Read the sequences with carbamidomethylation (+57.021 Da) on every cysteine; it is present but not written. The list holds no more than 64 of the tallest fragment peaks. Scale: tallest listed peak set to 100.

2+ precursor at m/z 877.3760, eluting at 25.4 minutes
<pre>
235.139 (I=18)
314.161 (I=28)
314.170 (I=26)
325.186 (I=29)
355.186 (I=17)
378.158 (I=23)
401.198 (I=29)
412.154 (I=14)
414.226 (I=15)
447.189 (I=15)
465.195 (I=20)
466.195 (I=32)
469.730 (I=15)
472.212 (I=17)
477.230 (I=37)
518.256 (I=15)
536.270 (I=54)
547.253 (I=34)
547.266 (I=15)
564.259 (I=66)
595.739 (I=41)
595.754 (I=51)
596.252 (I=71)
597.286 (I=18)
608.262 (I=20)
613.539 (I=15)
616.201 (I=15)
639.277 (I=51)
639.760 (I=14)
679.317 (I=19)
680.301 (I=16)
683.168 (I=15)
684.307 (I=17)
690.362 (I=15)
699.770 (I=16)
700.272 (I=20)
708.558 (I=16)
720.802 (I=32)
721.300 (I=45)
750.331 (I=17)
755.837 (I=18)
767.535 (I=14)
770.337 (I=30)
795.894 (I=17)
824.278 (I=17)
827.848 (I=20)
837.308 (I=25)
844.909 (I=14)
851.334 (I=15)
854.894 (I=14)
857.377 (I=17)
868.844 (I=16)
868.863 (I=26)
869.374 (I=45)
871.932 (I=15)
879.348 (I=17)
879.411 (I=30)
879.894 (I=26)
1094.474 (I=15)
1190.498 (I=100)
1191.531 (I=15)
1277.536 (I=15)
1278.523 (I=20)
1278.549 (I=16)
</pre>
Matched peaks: nothing assigned
Likeliest peptide: no peptide assigned

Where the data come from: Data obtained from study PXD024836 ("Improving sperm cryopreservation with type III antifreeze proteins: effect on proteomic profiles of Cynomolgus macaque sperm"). Sample details: organism: Macaca fascicularis; material: sperm. Digestion of the proteins employed trypsin. Spectrometer: timsTOF Pro.